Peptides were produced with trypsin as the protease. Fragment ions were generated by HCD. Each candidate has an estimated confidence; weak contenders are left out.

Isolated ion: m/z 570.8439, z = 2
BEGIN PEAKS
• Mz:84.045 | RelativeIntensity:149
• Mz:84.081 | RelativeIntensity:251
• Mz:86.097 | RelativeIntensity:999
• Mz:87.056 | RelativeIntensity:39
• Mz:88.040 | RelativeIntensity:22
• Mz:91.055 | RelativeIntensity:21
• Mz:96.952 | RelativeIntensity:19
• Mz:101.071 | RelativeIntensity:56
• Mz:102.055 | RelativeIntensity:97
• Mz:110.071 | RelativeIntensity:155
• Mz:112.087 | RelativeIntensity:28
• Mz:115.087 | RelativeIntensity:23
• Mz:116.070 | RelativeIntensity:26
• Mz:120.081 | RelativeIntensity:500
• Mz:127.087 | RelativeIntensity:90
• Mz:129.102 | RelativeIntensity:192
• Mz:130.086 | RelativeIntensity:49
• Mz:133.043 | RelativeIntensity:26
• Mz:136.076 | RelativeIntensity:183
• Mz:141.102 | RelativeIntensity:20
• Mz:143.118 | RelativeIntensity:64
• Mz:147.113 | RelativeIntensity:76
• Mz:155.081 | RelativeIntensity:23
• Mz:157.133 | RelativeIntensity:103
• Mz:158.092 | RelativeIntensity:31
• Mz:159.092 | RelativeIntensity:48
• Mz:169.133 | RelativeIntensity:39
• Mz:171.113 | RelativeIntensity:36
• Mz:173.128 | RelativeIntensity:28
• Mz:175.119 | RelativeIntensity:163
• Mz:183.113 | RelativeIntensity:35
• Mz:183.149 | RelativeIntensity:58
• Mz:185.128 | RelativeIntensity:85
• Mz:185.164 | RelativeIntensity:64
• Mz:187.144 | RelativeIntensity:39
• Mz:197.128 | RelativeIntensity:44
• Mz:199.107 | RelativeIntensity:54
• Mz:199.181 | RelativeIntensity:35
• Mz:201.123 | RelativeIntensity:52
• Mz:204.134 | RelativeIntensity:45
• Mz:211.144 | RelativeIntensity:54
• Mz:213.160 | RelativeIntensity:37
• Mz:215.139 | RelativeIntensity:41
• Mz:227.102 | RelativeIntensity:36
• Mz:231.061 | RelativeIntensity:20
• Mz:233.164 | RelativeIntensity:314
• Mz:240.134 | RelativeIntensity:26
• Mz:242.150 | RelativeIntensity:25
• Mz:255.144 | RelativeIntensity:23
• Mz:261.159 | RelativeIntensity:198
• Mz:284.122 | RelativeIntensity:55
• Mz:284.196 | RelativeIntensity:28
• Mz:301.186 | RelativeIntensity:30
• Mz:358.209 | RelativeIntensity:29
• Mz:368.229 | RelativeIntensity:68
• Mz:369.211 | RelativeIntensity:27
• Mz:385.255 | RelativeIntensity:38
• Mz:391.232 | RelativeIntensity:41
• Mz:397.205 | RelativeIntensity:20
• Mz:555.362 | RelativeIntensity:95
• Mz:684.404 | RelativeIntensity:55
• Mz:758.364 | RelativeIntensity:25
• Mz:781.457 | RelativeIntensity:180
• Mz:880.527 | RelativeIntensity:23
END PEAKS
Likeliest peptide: IFVPEGLPLR [almost certain, 98%]
PTMs: none | Chemical formula: C55H89N13O13 | Monoisotopic mass: 1139.6703 Da | Error: +2.6 ppm | Observed mass: 1139.673 Da
Matched peaks: 175.119 y1 | 385.255 y3 | 555.362 y5 | 684.404 y6 | 781.457 y7 | 391.232 y7^2+ | 880.527 y8 | 261.159 b2 | 158.092 y1-NH3 | 368.229 y3-NH3 | 233.164 a2 | 143.118 int(GL-CO) | 169.133 int(VP-CO) | 171.113 int(GL) | 183.149 int(LP-CO) | 197.128 int(VP) | 199.107 int(PE-CO) | 211.144 int(LP) | 227.102 int(PE) | 284.122 int(PEG) | 397.205 int(PEGL) | 84.045 Imm-E-H2O | 86.097 Imm-L/I | 102.055 Imm-E | 112.087 Imm-R-NH3 | 120.081 Imm-F